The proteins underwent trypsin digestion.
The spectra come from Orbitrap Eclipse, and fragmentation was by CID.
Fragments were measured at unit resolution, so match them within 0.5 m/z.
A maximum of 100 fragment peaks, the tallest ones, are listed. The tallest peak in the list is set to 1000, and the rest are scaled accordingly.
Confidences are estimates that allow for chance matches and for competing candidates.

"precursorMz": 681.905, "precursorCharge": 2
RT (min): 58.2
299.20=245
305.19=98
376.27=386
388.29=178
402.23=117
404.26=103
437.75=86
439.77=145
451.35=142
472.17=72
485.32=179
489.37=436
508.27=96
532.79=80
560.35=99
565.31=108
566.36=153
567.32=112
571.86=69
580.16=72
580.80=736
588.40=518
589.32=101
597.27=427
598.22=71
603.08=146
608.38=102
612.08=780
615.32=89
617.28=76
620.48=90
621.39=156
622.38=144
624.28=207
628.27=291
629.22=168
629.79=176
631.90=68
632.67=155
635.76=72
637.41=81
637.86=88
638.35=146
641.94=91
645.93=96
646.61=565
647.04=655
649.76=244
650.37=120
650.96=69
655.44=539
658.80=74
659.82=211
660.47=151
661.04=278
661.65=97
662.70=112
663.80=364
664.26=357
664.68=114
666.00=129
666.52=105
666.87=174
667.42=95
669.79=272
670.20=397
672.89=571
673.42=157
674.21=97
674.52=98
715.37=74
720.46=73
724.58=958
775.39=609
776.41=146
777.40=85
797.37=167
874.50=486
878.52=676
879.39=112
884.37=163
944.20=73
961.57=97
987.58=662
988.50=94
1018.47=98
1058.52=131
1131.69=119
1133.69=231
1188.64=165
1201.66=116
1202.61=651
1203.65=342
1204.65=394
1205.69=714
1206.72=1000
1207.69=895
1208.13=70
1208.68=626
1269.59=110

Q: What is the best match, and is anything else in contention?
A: [TMTpro]-ALVTGGASGIGR (99%)

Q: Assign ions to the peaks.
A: 376.27 [b1] | 388.29 [y9(2+)] | 402.23 [y4] | 437.75 [y10(2+)] | 472.17 [y5-NH3] | 489.37 [b2 or y5] | 560.35 [y6] | 588.40 [b3] | 589.32 [b3 isotope] | 617.28 [y7] | 672.89 [p-H2O(2+)] | 775.39 [y9] | 776.41 [y9 isotope] | 874.50 [y10] | 961.57 [b8] | 987.58 [y11] | 988.50 [y11 isotope] | 1131.69 [b10] | 1188.64 [b11]

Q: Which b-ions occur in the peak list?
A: b1, b3, b8, b10 and b11.

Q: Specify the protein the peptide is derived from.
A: 2-keto-3-deoxy-L-fuconate dehydrogenase (KY5_7393, A0A291QL38), residues 9 to 20.

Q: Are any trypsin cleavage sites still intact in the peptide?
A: There are none.